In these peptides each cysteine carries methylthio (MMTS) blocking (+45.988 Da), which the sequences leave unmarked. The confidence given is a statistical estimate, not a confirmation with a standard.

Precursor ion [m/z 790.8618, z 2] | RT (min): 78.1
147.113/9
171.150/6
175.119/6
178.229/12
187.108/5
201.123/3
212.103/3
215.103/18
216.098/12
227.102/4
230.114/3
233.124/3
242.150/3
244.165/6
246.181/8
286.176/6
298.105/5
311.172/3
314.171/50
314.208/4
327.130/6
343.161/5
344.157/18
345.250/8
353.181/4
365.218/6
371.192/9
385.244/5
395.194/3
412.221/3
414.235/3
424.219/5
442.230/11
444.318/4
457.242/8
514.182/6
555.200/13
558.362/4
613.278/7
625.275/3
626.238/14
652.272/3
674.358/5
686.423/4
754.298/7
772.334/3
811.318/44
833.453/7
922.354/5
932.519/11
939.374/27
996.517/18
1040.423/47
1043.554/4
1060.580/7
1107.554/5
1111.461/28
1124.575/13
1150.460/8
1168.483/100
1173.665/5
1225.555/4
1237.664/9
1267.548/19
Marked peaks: 175.12: y(1) +R, 555.20: y(5), 626.24: y(6) +A, 754.30: y(7) +Q, 811.32: y(8) +G, 939.37: y(9) +Q, 1040.42: y(10) +T, 1111.46: y(11) +A, 1168.48: y(12) +G, 1267.55: y(13) +V, 215.10: b(2) +VD, 314.17: b(3) +V, 922.35: y(9)-NH3, 625.28: y(13)-H2O 2+, 187.11: a(2), 286.18: a(3), 212.10: int TQ-H2O, 230.11: int TQ, 371.19: int DVVG
Potential peptides: {"VDVVGATQGQAGSCSR": "99%"}
PTMs: only the fixed ones
Molecular formula: C61H105N21O24S2
Error: +0.5 ppm
Intensity explained: 58%
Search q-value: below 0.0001
From protein: Eukaryotic translation initiation factor 4B (Eif4b, Q8BGD9)
Location: 530-545
Stretches of unproven order: V1-D2, G12-S15
Probably co-isolated: TNQLQYM[+15.9949]QNVVVK (2+, m/z 790.91): 147.11: y(1), 216.10: b(2), 246.18: y(2), 344.16: b(3), 345.25: y(3), 444.32: y(4), 457.24: b(4), 558.36: y(5), 686.42: y(6), 833.45: y(7), 996.52: y(8), 1124.58: y(9), 1237.66: y(10)

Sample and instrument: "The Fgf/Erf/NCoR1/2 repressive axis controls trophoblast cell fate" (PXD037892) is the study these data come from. The origin of the sample is Mus musculus. Recorded for this sample: strain: TSGFP trophoblast stem cell line; material: trophoblast stem cells; genotype: Tbl1x-3xFlag overexpression; treatment: PD0325901; dose: 3 µM; extract: anti-FLAG co-immunoprecipitation of nuclear extract, on-bead digest; method: Orbitrap Fusion Lumos. Digested with trypsin. Fragmentation = HCD.